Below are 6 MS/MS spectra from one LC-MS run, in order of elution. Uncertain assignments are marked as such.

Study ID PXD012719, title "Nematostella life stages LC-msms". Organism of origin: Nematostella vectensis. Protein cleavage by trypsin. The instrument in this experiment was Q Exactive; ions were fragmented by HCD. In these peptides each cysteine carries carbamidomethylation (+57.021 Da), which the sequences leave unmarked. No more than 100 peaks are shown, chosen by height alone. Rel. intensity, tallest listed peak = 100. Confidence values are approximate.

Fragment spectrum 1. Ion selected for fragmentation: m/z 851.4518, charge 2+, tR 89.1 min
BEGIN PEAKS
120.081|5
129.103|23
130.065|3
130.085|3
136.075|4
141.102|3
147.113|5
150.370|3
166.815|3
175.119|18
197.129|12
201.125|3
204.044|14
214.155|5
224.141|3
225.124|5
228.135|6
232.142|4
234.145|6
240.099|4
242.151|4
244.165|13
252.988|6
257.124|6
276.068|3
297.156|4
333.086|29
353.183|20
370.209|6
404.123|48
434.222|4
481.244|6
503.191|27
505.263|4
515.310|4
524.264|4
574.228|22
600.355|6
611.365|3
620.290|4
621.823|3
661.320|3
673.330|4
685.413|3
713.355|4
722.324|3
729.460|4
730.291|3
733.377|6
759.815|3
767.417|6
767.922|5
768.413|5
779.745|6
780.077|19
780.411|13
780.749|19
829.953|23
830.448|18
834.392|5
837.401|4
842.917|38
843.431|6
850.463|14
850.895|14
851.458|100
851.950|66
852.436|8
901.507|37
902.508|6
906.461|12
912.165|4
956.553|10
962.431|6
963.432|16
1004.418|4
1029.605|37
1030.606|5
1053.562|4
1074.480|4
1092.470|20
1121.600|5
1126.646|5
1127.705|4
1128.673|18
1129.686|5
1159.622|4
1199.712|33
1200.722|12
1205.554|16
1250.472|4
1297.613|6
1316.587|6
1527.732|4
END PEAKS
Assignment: [Carbamyl]-CEAVAVKGDTILAVGR
Match probability: 90%
Backbone bonds with an ion: 11 of 15
Annotated peaks:
| m/z | ion |
|---|---|
| 175.12 | y1 +R |
| 232.14 | y2 +G |
| 729.46 | y7 |
| 901.51 | y9 +GD |
| 1029.61 | y10 +K |
| 515.31 | y10 2+ |
| 1128.67 | y11 +V |
| 1199.71 | y12 +A |
| 600.36 | y12 2+ |
| 685.41 | y14 2+ +AV |
| 204.04 | b1 +[Carbamyl]-C |
| 333.09 | b2 +E |
| 404.12 | b3 +A |
| 503.19 | b4 +V |
| 574.23 | b5 +A |
| 1074.48 | b10 |
| 228.14 | internal AVG |
| 242.15 | internal AVA |
| 902.51 | y9 13C |
| 1030.61 | y10 13C |
| 1200.72 | y12 13C |

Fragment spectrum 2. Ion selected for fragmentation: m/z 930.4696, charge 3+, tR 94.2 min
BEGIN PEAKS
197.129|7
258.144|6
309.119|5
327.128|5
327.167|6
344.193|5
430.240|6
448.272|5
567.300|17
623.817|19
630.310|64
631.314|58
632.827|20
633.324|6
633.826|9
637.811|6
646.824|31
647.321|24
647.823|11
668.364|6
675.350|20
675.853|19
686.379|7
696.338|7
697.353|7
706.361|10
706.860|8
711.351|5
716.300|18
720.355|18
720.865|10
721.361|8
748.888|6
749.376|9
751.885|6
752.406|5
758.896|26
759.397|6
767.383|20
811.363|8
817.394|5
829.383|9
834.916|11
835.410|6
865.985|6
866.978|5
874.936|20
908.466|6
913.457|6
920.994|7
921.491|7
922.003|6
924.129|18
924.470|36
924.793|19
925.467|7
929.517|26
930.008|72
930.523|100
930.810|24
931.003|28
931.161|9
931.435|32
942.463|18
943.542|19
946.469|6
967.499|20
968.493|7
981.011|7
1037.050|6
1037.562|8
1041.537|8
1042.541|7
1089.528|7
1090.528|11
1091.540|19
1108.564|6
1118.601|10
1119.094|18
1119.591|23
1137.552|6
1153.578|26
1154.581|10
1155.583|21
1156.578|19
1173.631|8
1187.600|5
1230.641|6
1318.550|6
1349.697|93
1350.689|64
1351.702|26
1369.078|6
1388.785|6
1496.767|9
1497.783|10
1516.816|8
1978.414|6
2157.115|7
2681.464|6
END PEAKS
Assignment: ESQAHYLLVGGHFPVWSIAEHGPTR picked at isotope +1
Match probability: 99%
Backbone bonds with an ion: 14 of 24; Source protein: Tartrate-resistant acid phosphatase type 5 (NEMVEDRAFT_v1g235218, A7SBE6); Location: 190-214
Annotated peaks:
| m/z | ion |
|---|---|
| 430.24 | y4 |
| 567.30 | y5 +H |
| 696.34 | y6 +E |
| 767.38 | y7 +A |
| 967.50 | y9 +SI |
| 1153.58 | y10 +W |
| 1349.70 | y12 +PV |
| 675.35 | y12 2+ |
| 1496.77 | y13 +F |
| 748.89 | y13 2+ |
| 1037.05 | y19 2+ |
| 1118.60 | y20 2+ +Y |
| 716.30 | b6 |
| 829.38 | b7 +L |
| 942.46 | b8 +L |
| 1041.54 | b9 +V |
| 1155.58 | b11 +GG |
| 646.82 | b12 2+ +H |
| 720.36 | b13 2+ +F |
| 749.38 | y7-H2O |
| 327.13 | b3-H2O |
| 811.36 | b7-H2O |
| 1137.55 | b11-H2O |
| 637.81 | b12-H2O 2+ |
| 711.35 | b13-H2O 2+ |
| 946.47 | b17-NH3 2+ |
| 924.13 | p-H2O 3+ |
| 924.47 | p-NH3 3+ |
| 197.13 | internal PV |
| 647.32 | b12 2+ 13C |
| 647.82 | b12 2+ 13C2 |
| 675.85 | y12 2+ 13C |
| 1042.54 | b9 13C |
| 1119.09 | y20 2+ 13C |
| 1119.59 | y20 2+ 13C2 |
| 1154.58 | y10 13C |
| 1156.58 | b11 13C |
| 1350.69 | y12 13C |
| 1351.70 | y12 13C2 |
| 1497.78 | y13 13C |

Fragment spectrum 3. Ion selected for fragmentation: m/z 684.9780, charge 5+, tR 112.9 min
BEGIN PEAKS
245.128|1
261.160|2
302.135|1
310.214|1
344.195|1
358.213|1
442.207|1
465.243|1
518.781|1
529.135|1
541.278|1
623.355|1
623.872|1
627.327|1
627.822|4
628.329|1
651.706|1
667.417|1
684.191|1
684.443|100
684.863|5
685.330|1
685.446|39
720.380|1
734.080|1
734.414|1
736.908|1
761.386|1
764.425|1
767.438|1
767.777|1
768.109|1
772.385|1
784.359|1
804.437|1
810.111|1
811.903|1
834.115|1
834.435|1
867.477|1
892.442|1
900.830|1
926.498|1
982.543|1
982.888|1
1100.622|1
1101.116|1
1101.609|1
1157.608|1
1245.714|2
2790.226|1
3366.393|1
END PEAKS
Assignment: FLSQPFVTAEVFTGHDGKLVPLKETIVGFNK picked at isotope +2
Match probability: 60%
Runners-up: something unlisted 40%
Annotated peaks:
| m/z | ion |
|---|---|
| 465.24 | y4 |
| 1245.71 | y11 |
| 623.36 | y11 2+ |
| 1100.62 | y20 2+ |
| 734.08 | y20 3+ |
| 810.11 | y22 3+ +EV |
| 867.48 | y24 3+ +TA |
| 261.16 | b2 +FL |
| 720.38 | b6 |
| 302.14 | internal TAE |
| 310.21 | internal LVP |
| 344.20 | internal PFV |
| 734.41 | y20 3+ 13C |
| 1101.12 | y20 2+ 13C |
| 1101.61 | y20 2+ 13C2 |

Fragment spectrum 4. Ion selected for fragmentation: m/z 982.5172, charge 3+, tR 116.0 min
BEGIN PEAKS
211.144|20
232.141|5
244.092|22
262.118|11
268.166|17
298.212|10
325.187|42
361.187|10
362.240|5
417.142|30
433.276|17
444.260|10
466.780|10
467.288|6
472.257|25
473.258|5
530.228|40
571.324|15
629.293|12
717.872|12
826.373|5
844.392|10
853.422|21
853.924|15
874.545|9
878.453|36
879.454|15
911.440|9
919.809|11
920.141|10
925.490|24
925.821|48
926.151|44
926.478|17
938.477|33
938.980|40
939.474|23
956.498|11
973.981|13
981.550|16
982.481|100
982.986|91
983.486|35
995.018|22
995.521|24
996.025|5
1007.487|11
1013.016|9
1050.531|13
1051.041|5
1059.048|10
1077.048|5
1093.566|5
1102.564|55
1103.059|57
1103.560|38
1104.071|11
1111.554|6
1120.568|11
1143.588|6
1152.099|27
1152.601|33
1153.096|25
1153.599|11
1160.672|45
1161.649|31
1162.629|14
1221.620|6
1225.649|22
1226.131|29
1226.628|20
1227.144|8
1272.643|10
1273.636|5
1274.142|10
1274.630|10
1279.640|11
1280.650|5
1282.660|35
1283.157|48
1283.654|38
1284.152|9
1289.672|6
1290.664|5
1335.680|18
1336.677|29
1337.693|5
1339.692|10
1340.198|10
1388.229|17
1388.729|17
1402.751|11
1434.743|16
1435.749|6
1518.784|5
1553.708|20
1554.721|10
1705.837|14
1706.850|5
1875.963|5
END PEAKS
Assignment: GLPINFVSQLGLGMDIQGDDEKAIASKK picked at isotope +1
Match probability: 98%
Backbone bonds with an ion: 15 of 27; Source protein: Bifunctional lysine-specific demethylase and histidyl-hydroxylase (NEMVEDRAFT_v1g216486, A7SRW4); Location: 27-54
Annotated peaks:
| m/z | ion |
|---|---|
| 362.24 | y3 +SKK |
| 433.28 | y4 +A |
| 874.55 | y8 |
| 1289.67 | y12 |
| 1402.75 | y13 +I |
| 1705.84 | y16 +GMD |
| 853.42 | y16 2+ |
| 1875.96 | y18 +GL |
| 938.48 | y18 2+ |
| 995.02 | y19 2+ +L |
| 1059.05 | y20 2+ +Q |
| 1102.56 | y21 2+ +S |
| 1152.10 | y22 2+ +V |
| 1282.66 | y24 2+ +NF |
| 925.49 | y26 3+ +PI |
| 268.17 | b3 +GLP |
| 1335.68 | b26 2+ |
| 1143.59 | y11-H2O |
| 1272.64 | y12-NH3 |
| 1050.53 | y20-NH3 2+ |
| 1093.57 | y21-H2O 2+ |
| 1274.14 | y24-NH3 2+ |
| 325.19 | internal PIN |
| 361.19 | internal NFV |
| 472.26 | internal PINF |
| 571.32 | internal PINFV |
| 473.26 | internal PINF 13C |
| 853.92 | y16 2+ 13C |
| 925.82 | y26 3+ 13C |
| 926.15 | y26 3+ 13C2 |
| 926.48 | y26 3+ 13C3 |
| 938.98 | y18 2+ 13C |
| 939.47 | y18 2+ 13C2 |
| 995.52 | y19 2+ 13C |
| 996.03 | y19 2+ 13C2 |
| 1051.04 | y20-NH3 2+ 13C |
| 1103.06 | y21 2+ 13C |
| 1103.56 | y21 2+ 13C2 |
| 1104.07 | y21 2+ 13C3 |
| 1152.60 | y22 2+ 13C |
| 1153.10 | y22 2+ 13C2 |
| 1153.60 | y22 2+ 13C3 |
| 1273.64 | y12-NH3 13C |
| 1283.16 | y24 2+ 13C |
| 1283.65 | y24 2+ 13C2 |
| 1284.15 | y24 2+ 13C3 |
| 1706.85 | y16 13C |

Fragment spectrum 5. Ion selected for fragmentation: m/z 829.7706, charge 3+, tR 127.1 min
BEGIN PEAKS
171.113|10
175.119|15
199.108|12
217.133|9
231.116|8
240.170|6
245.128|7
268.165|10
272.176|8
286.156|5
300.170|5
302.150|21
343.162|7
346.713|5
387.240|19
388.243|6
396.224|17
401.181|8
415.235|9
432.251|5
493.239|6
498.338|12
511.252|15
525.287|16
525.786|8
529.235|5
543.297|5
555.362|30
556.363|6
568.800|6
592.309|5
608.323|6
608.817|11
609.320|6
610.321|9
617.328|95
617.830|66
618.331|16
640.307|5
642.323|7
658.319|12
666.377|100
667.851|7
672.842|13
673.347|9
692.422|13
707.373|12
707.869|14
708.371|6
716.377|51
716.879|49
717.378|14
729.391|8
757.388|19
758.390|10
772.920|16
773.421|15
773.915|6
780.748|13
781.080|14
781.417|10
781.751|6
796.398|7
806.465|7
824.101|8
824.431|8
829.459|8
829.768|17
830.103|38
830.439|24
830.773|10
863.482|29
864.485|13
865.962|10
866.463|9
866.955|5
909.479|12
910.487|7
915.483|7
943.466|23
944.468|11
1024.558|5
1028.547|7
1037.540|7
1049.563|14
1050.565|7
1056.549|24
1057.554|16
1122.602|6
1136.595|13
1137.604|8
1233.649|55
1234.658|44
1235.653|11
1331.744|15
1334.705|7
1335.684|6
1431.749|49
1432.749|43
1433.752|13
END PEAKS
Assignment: FPGIQDVWLPTPSWGNHGPILR
Match probability: 95%
Backbone bonds with an ion: 19 of 21; Source protein: Aspartate aminotransferase (NEMVEDRAFT_v1g86861, A7RMR5); Location: 124-145; Termini: one end was not made by the enzyme
Annotated peaks:
| m/z | ion |
|---|---|
| 175.12 | y1 +R |
| 498.34 | y4 +PIL |
| 555.36 | y5 +G |
| 692.42 | y6 +H |
| 346.71 | y6 2+ |
| 806.47 | y7 +N |
| 863.48 | y8 +G |
| 432.25 | y8 2+ |
| 1049.56 | y9 +W |
| 525.29 | y9 2+ |
| 1136.60 | y10 +S |
| 568.80 | y10 2+ |
| 1233.65 | y11 +P |
| 617.33 | y11 2+ |
| 1334.71 | y12 +T |
| 667.85 | y12 2+ |
| 1431.75 | y13 +P |
| 716.38 | y13 2+ |
| 772.92 | y14 2+ +L |
| 865.96 | y15 2+ +W |
| 915.48 | y16 2+ +V |
| 780.75 | y21 3+ |
| 245.13 | b2 +FP |
| 302.15 | b3 +G |
| 415.24 | b4 +I |
| 543.30 | b5 +Q |
| 658.32 | b6 +D |
| 757.39 | b7 +V |
| 943.47 | b8 +W |
| 1056.55 | b9 +L |
| 608.32 | y11-H2O 2+ |
| 608.82 | y11-NH3 2+ |
| 707.37 | y13-H2O 2+ |
| 707.87 | y13-NH3 2+ |
| 640.31 | b6-H2O |
| 217.13 | a2 |
| 387.24 | a4 |
| 729.39 | a7 |
| 824.10 | p-NH3 3+ |
| 829.77 | p 3+ |
| 171.11 | internal GI |
| 199.11 | internal PT |
| 268.17 | internal PGI |
| 272.18 | internal WL-CO |
| 286.16 | internal VW |
| 300.17 | internal WL |
| 343.16 | internal QDV |
| 396.22 | internal PGIQ |
| 401.18 | internal DVW |
| 511.25 | internal PGIQD |
| 610.32 | internal PGIQDV |
| 388.24 | a4 13C |
| 525.79 | y9 2+ 13C |
| 556.36 | y5 13C |
| 609.32 | y11-NH3 2+ 13C |
| 617.83 | y11 2+ 13C |
| 618.33 | y11 2+ 13C2 |
| 708.37 | y13-NH3 2+ 13C |
| 716.88 | y13 2+ 13C |
| 717.38 | y13 2+ 13C2 |
| 758.39 | b7 13C |
| 773.42 | y14 2+ 13C |
| 781.08 | y21 3+ 13C |
| 781.42 | y21 3+ 13C2 |
| 781.75 | y21 3+ 13C3 |
| 824.43 | p-NH3 3+ 13C |
| 830.10 | p 3+ 13C |
| 830.44 | p 3+ 13C2 |
| 830.77 | p 3+ 13C3 |
| 864.49 | y8 13C |
| 866.46 | y15 2+ 13C |
| 944.47 | b8 13C |
| 1050.57 | y9 13C |
| 1057.55 | b9 13C |
| 1137.60 | y10 13C |
| 1234.66 | y11 13C |
| 1235.65 | y11 13C2 |
| 1432.75 | y13 13C |
| 1433.75 | y13 13C2 |

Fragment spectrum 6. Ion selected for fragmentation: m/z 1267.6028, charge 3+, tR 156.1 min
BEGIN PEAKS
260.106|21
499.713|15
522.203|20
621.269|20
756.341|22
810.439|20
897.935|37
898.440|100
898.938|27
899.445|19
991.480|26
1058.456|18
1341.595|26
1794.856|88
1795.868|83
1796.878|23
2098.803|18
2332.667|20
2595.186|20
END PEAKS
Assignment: CVFDVDPEEGLTLTELWPGVSIQEVQTSTGCGFK picked at isotope +2
Match probability: 60%
Runners-up: something unlisted 40%
Annotated peaks:
| m/z | ion |
|---|---|
| 756.34 | y7 |
| 1341.60 | y12 |
| 1794.86 | y17 |
| 897.94 | y17 2+ |
| 260.11 | b2 +CV |
| 522.20 | b4 +FD |
| 621.27 | b5 +V |
| 898.44 | y17 2+ 13C |
| 898.94 | y17 2+ 13C2 |
| 899.45 | y17 2+ 13C3 |
| 1795.87 | y17 13C |
| 1796.88 | y17 13C2 |